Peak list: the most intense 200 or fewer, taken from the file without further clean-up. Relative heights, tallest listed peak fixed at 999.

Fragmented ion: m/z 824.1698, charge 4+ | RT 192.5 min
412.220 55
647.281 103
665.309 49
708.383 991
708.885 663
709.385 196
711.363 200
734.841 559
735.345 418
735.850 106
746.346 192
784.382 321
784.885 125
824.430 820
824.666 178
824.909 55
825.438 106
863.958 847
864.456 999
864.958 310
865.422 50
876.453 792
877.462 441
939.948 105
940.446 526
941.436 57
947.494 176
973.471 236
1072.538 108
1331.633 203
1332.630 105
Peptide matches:
1. SMVEWHGIPFFHVPVDPKDKAPAFAEVSR: 90%
Chemical formula: C154H225N39O40S | Mass error: +0.3 ppm | Protein's organism: Pseudomonas putida | Order taken from the database: S1-I8, P9-F11, P14-D16, P17-K20, P22-R29
Labelled peaks:
412.220,internal DKAP
708.383,y13²⁺
708.885,y13²⁺ isotope
709.385,y13²⁺ 2nd isotope
734.841,b12²⁺
735.345,b12²⁺ isotope
735.850,b12²⁺ 2nd isotope
784.382,b13²⁺
784.885,b13²⁺ isotope
863.958,y16²⁺
864.456,y16²⁺ isotope
864.958,y16²⁺ 2nd isotope
876.453,y8
877.462,y8 isotope
939.948,b16²⁺
940.446,b8
947.494,y9
1331.633,b11
1332.630,b11 isotope

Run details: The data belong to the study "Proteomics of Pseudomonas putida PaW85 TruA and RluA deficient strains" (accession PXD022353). Organism(s): Pseudomonas putida KT2440. Sample details: strain: PaW85 (KT2440 isogenic); material: whole cells; genotype: truA deletion; medium: M9 glucose + casamino acids; time: mid-log phase. Protease: trypsin. Acquisition was done on LTQ Orbitrap XL.